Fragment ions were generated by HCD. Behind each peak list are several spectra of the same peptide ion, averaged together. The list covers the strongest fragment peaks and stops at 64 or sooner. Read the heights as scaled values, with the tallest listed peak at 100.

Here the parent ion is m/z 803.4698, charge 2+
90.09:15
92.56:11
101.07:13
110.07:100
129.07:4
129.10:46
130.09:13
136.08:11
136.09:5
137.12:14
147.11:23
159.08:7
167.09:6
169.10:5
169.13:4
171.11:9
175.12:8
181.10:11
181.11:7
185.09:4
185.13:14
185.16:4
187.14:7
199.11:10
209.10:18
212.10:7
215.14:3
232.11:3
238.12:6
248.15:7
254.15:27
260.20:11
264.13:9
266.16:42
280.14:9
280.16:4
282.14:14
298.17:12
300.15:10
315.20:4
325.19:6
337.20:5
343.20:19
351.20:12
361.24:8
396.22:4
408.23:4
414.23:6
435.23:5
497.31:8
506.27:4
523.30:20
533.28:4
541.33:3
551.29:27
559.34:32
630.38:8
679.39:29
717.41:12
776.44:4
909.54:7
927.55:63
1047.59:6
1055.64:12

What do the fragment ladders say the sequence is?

Taking the precursor at m/z 803.4698 with its charge of 2+, we get a neutral mass of 1604.925 Da.

y fragments, read from the C-terminus, starting with one water and one proton (19.018):
y1 147.11: +128.09 = K
y2 260.20: +113.09 = L/I
y3 361.24: +101.04 = T
y5 559.34: +198.10 = a gap that may be P + T (this step gives no order)
y6 630.38: +71.04 = A
y7 717.41: +87.03 = S
y9 927.55: +210.14 = a gap that may be L/I + P (this step gives no order)
y10 1055.64: +128.09 = K
Step from the last y ion to MH+: 550.29 = an unresolved gap

Here is the b series, read from the N-terminus and starting from a proton (1.007):
b2 159.08: +158.07 = a gap that may be A + S, or G + T (this step gives no order)
b4 343.20: +184.12 = a gap that may be A + L/I (this step gives no order)
b5 414.23: +71.03 = A
b6 551.29: +137.06 = H
b7 679.39: +128.10 = K
b8 776.44: +97.05 = P
b ion 1047.59: +271.15 = an unresolved gap

Given the precursor mass, the b ion at 776.44 and the y ion at 717.41 break bonds that are 113.09 apart: L/I

Together the steps give <gap 158.07><gap 184.12>AHKPLSA<gap 198.10>TLK, with each open stretch written as its mass. L is written for L/I.

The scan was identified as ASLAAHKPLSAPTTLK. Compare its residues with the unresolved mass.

158.07 = AS (calculated 158.069)
184.12 = LA (calculated 184.121)
198.10 = PT (calculated 198.100)
Its calculated mass is 1604.925 Da, and the precursor gives 1604.925.

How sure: firm, 99%
Ion assignments: 110.07 Imm-H, 927.55 y9, 129.10 y1-H2O, 266.16 int HK, 559.34 y5, 679.39 b7, 551.29 b6, 254.15 b3-H2O, 147.11 y1, 523.30 a6, 343.20 b4, 209.10 int AH, 282.14 int PTT-H2O, 185.13 int LA, 130.09 y1-NH3, 298.17 int PLS, 1055.64 y10, 717.41 y7, 260.20 y2, 181.10 int PT-H2O, 300.15 int PTT, 199.11 int PT, 280.14 int AAH, 171.11 int PT-CO, 361.24 y3, 630.38 y6, 181.11 int AH-CO, 187.14 int TL-CO, 159.08 b2, 909.54 y9-H2O, 414.23 b5, 325.19 b4-H2O, 1047.59 b11, 169.10 int AP, 337.20 int AHK, 280.16 int PLS-H2O, 776.44 b8, 396.22 b5-H2O, 408.23 int AAHK, 315.20 a4, 533.28 b6-H2O, 541.33 y5-H2O, 215.14 int TL